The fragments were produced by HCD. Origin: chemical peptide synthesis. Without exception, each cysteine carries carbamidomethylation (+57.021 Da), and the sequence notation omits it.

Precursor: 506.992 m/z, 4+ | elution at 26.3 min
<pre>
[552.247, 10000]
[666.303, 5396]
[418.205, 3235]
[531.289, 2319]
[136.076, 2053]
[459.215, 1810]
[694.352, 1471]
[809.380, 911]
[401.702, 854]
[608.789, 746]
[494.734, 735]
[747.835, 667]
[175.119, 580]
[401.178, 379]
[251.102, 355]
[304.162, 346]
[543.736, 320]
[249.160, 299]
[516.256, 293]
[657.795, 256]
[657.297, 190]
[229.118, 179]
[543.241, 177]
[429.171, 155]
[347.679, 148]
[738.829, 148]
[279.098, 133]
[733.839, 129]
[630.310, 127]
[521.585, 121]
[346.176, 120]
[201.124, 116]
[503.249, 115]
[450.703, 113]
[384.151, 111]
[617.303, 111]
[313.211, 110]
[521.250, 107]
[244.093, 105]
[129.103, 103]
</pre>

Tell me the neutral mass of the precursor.
The value is 2023.939 Da, the product of (m/z − 1.00728) and 4.

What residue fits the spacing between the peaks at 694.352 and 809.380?
The gap equals 115.028 and corresponds to aspartate (D), which has a residue mass of 115.027.

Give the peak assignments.
y1 175.119
y2 304.162
y3 418.205
y4 531.289
y5 694.352
y5^2 347.679
y6 809.380
b2 313.211
b6^2 401.702
b7^2 459.215
b8^2 494.734
b9^2 552.247
b10^2 608.789
b11^2 666.303
b12^2 747.835
y3-17 401.178
b7-17^2 450.703
b9-18^2 543.241
b9-17^2 543.736
b11-18^2 657.297
b11-17^2 657.795
b12-18^2 738.829
int(DI-28) 201.124
int(DI) 229.118
int(NE) 244.093
int(DY-28) 251.102
int(DY) 279.098
immonium Y 136.076

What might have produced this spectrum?
RRPYNDDADIDYINER
Certainty: 0.99

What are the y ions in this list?
y1, y2, y3, y4, y5 and y6.